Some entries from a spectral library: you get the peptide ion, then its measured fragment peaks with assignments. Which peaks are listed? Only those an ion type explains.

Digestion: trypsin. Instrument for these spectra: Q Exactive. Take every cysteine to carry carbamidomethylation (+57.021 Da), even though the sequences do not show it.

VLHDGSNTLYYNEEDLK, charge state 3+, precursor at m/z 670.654
147.113	13	y1
185.165	6	a2
187.144	7	int(TL-28)
197.128	5	int(TL-18)
215.139	19	int(TL)
216.098	4	int(NT)
244.093	11	int(NE)
251.151	4	int(LH)
260.197	18	y2
299.139	12	int(YY-28)
327.134	4	int(YY)
350.219	20	b3
373.134	4	int(NEE)
374.121	4	int(EED)
375.225	13	y3
397.147	4	int(HDGS)
407.157	4	int(YNE)
412.699	5	b8^2+
486.256	3	y4-18
488.163	15	int(NEED)
504.267	11	y4
609.301	5	b6
615.299	6	y5-18
633.309	18	y5
705.333	6	b7-18
723.343	29	b7
730.327	10	y6-17
747.352	57	y6
796.398	10	a8
806.379	74	b8-18
824.391	66	b8
909.479	5	a9
910.415	86	y7
919.465	22	b9-18
937.477	24	b9
1056.455	3	y8-17
1073.478	100	y8
1100.530	14	b10
1186.566	3	y9
ID confidence: near certain, 99%

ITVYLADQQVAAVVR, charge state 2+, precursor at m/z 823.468
136.076	8	Y immonium
157.134	1	int(LA-28)
175.119	9	y1
185.128	2	int(LA)
187.144	4	a2
197.129	18	b2-18
215.139	10	b2
216.098	1	int(DQ-28)
228.134	1	int(QV)
235.144	6	int(VY-28)
244.093	1	int(DQ)
249.160	7	int(YL-28)
263.139	5	int(VY)
274.187	5	y2
277.154	7	int(YL)
296.197	20	b3-18
314.208	5	b3
348.192	2	int(YLA)
364.186	7	int(TVY)
373.256	5	y3
376.224	2	int(VYL)
443.190	1	int(ADQQ)
444.293	7	y4
449.275	6	a4
459.257	44	b4-18
477.271	7	b4
515.331	15	y5
614.398	12	y6
742.458	16	y7
853.491	9	y8-17
870.517	45	y8
968.523	2	y9-17
985.544	46	y9
1039.555	3	y10-17
1056.580	100	y10
1169.662	54	y11
1332.729	42	y12
1431.794	12	y13
ID confidence: near certain, 99%

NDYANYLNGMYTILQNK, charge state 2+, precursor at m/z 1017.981
230.077	22	b2
261.156	23	y2
372.188	14	y3-17
389.218	18	y3
393.141	94	b3
464.179	19	b4
502.299	67	y4
615.383	26	y5
716.429	34	y6
741.284	20	b6
879.495	54	y7
1067.549	74	y9
1181.604	100	y10
1277.639	21	y11-17
1294.679	79	y11
1457.732	24	y12
1571.772	24	y13
ID confidence: near certain, 99%

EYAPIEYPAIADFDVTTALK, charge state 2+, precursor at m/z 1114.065
265.119	10	a2
275.103	4	b2-18
282.182	10	int(API)
286.175	2	int(TAL)
293.113	15	b2
331.233	2	y3
332.161	3	int(YAP)
340.187	65	int(PIE)
346.141	3	b3-18
364.151	3	b3
390.166	4	int(EYP)
411.225	15	int(APIE)
432.280	5	y4
468.246	5	int(PAIAD)
503.252	28	int(PIEY)
533.331	14	y5
556.278	3	b5-18
574.286	6	b5
632.396	10	y6
747.424	4	y7
894.493	8	y8
1009.514	4	y9
1080.556	39	y10
1361.733	100	y13
1524.796	6	y14
ID confidence: near certain, 99%

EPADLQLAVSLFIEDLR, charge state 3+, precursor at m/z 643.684
169.097	5	int(PA)
173.128	5	int(SL-28)
175.119	16	y1
201.123	18	int(SL)
209.092	5	b2-18
233.165	11	int(LF-28)
242.150	4	int(LQ)
261.161	4	int(LF)
288.203	87	y2
395.156	40	b4-18
403.231	4	y3
508.242	11	b5-18
532.273	30	y4
636.299	24	b6-18
645.355	43	y5
654.309	36	b6
749.381	31	b7-18
767.393	8	b7
792.425	100	y6
838.428	11	b8
905.509	22	y7
992.539	71	y8
1091.610	6	y9
ID confidence: near certain, 99%

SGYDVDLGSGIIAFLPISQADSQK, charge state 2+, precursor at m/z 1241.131
183.149	1	int(LP-28)
211.144	2	int(LP)
258.145	1	y2-17
279.098	3	int(YD)
298.177	1	int(PIS)
308.124	3	b3
315.166	1	int(LGSG)
330.130	2	int(DVD)
332.198	2	int(IAF)
336.119	3	int(GYD)
362.204	5	y3
373.172	1	int(DLGS)
402.162	2	int(SQAD)
405.140	3	b4-18
423.151	13	b4
426.235	2	int(PISQ)
477.231	5	y4
493.196	2	int(YDVD)
494.226	4	a5
497.273	3	int(PISQA)
504.209	4	b5-18
522.220	5	b5
548.269	10	y5
612.299	10	int(PISQAD)
619.237	6	b6-18
637.248	7	b6
658.318	1	y6-18
659.301	3	y6-17
676.325	5	y6
722.338	1	a7
732.322	3	b7-18
745.349	1	y7-18
750.332	5	b7
763.358	28	y7
789.339	2	b8-18
807.348	3	b8
876.444	2	y8
894.388	1	b9
933.396	6	b10-18
951.407	5	b10
955.487	4	y9-18
956.473	6	y9-17
973.496	100	y9
1036.496	1	a11
1046.477	4	b11-18
1064.492	5	b11
1068.571	2	y10-18
1069.557	1	y10-17
1086.580	28	y10
1177.578	1	b12
1230.598	1	b13-18
1233.648	24	y11
1304.687	35	y12
1417.767	27	y13
1530.847	5	y14
1587.873	12	y15
1674.909	7	y16
1731.927	13	y17
1845.012	2	y18
1960.052	2	y19
ID confidence: near certain, 99%